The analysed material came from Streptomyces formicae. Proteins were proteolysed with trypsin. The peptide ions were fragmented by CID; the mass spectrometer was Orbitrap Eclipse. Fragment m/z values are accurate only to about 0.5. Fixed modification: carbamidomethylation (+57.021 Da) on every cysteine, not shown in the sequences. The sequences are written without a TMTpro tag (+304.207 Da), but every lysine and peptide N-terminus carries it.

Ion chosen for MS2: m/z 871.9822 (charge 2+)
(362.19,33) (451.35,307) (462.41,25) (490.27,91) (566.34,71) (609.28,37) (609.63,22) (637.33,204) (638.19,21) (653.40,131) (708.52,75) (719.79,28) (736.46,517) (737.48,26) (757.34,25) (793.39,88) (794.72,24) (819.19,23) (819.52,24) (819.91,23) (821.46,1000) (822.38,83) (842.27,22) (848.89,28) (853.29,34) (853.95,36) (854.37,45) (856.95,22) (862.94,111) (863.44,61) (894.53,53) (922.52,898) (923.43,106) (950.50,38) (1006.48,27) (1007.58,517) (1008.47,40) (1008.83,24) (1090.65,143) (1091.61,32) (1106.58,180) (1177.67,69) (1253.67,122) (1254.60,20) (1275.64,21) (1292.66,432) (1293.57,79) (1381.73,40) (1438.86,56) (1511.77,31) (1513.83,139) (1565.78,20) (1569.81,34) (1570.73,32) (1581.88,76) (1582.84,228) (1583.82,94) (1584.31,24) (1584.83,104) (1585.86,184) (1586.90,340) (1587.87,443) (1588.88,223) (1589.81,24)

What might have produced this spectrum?
GQFVGEPASDK
Certainty: 99%

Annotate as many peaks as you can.
451.35 y1, 566.34 y2, 653.40 y3, 821.46 y5, 950.50 y6, 1007.58 y7, 1106.58 y8, 1253.67 y9, 1381.73 y10, 362.19 b1, 490.27 b2, 637.33 b3, 736.46 b4, 793.39 b5, 922.52 b6, 1090.65 b8, 1177.67 b9, 1292.66 b10, 1275.64 b10-NH3, 462.41 a2, 609.28 a3, 708.52 a4, 894.53 a6, 862.94 parent-H2O²⁺, 638.19 b3 isotope, 737.48 b4 isotope, 822.38 y5 isotope, 923.43 b6 isotope, 1008.47 y7 isotope, 1091.61 b8 isotope, 1254.60 y9 isotope, 1293.57 b10 isotope

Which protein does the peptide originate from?
N-carbamoylputrescine amidase / Omega amidase (Nit2-like protein) (KY5_6701, A0A291QJ17), residues 232 to 242.